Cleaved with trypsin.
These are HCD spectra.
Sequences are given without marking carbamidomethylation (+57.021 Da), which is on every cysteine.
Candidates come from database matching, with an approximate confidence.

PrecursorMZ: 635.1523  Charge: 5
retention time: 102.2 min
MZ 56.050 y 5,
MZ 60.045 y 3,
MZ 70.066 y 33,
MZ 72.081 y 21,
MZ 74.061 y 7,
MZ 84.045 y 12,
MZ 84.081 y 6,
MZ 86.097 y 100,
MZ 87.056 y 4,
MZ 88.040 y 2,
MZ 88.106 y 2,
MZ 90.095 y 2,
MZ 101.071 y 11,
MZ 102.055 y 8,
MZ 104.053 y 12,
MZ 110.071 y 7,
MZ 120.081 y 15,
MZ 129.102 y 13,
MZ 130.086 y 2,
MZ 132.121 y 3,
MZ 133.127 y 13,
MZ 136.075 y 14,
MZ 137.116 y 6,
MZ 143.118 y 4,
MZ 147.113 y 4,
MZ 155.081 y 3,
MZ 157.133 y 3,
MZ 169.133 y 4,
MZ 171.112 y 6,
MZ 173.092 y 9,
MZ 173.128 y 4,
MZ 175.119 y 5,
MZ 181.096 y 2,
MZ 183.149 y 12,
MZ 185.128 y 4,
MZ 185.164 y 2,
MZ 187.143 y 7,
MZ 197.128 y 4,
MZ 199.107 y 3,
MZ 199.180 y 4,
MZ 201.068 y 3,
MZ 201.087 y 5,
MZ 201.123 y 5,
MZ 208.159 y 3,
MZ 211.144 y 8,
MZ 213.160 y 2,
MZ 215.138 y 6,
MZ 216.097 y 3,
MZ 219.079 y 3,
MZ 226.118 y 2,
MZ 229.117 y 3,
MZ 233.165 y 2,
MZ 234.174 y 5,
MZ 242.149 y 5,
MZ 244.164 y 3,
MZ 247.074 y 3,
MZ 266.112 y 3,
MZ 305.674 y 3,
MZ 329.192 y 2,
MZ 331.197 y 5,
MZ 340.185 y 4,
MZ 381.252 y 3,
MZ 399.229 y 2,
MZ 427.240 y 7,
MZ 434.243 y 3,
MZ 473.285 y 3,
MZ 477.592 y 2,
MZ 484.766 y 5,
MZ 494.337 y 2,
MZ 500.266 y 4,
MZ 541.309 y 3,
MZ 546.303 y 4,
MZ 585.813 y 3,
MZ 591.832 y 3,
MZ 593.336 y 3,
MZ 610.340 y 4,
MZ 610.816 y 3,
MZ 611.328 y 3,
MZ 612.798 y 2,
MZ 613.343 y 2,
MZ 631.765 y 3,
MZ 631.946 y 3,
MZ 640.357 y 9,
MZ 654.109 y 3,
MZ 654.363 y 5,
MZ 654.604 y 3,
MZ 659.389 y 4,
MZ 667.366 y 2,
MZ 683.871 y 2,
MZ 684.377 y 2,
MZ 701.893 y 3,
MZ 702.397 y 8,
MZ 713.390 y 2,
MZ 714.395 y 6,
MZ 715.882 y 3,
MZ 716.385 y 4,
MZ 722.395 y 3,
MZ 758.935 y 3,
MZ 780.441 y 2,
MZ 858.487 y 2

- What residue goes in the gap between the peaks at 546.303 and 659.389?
  The spacing comes out at 113.086. That corresponds to leucine or isoleucine (L/I), residue mass 113.084.

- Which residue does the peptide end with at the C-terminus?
  R, arginine.

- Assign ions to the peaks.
  y1+ at 175.119 | y4+ at 473.285 | y5+ at 610.340 | y5++ at 305.674 | y7+ at 780.441 | y8++ at 434.243 | y9++ at 484.766 | y10++ at 541.309 | y11++ at 591.832 | y12++ at 640.357 | y12+++ at 427.240 | y13++ at 683.871 | b3+ at 399.229 | b4+ at 546.303 | b5+ at 659.389 | S immonium at 60.045 | P immonium at 70.066 | T immonium at 74.061 | E-H2O immonium at 84.045 | K-NH3 immonium at 84.081 | L/I immonium at 86.097 | N immonium at 87.056 | D immonium at 88.040 | Q immonium at 101.071 | E immonium at 102.055 | H immonium at 110.071 | F immonium at 120.081 | Y immonium at 136.075 | y13++ iso1 at 684.377

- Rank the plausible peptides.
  {"RLEFLYDKLREQTLSPTITSGLHNIAR": "near certain, 99%"}

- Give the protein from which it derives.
  Protein transport protein Sec31A (SEC31A, O94979), residues 1149 to 1175.

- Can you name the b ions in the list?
  b3, b4 and b5.

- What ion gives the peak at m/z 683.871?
  Ion y13++ is the peak at m/z 683.871: the last 13 residues (SPTITSGLHNIAR), charge 2+.